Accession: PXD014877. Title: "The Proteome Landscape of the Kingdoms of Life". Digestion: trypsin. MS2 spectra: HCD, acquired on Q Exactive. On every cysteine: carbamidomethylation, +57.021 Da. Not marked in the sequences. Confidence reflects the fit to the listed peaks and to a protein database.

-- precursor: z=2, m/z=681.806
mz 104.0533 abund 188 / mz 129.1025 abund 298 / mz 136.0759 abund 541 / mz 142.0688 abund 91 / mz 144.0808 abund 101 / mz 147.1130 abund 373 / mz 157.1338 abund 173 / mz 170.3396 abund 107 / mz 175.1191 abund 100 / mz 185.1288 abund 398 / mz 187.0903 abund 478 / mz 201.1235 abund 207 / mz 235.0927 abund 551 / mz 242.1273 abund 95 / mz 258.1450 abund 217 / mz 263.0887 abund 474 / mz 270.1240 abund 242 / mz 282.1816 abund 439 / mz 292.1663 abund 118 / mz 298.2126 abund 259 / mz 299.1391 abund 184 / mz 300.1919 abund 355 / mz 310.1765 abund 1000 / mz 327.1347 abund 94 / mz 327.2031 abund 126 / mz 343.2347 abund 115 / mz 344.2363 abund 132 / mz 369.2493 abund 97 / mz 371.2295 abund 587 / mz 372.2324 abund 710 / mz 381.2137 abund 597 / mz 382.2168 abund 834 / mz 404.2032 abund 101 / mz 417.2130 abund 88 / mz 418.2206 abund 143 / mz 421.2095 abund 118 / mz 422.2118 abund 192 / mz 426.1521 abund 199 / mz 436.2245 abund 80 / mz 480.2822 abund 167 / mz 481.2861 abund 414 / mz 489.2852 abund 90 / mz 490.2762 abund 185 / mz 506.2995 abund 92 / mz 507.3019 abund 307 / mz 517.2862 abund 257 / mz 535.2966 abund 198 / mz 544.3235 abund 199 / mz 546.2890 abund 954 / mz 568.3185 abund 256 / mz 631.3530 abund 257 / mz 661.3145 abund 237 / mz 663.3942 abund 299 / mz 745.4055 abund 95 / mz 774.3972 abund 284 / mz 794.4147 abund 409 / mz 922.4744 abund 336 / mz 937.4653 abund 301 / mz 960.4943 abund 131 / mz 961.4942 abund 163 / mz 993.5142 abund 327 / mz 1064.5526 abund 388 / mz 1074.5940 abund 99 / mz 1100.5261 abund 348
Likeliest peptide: MMYYLDPSSQK
Probability correct: 99%
PTMs: none | Monoisotopic mass: 1361.5996 Da | Intensity explained: 28% | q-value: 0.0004 | Protein match: N-alpha-acetyltransferase 15, NatA auxiliary subunit (NAA15, F1NVR6)
Labelled peaks: 546.2890 = y5; 235.0927 = a2; 136.0759 = imm. Y; 263.0887 = b2; 147.1130 = y1; 1100.5261 = y9; 937.4653 = y8; 129.1025 = y1-H2O; 774.3972 = y7; 661.3145 = y6; 258.1450 = y2-NH3; 426.1521 = b3; 104.0533 = imm. M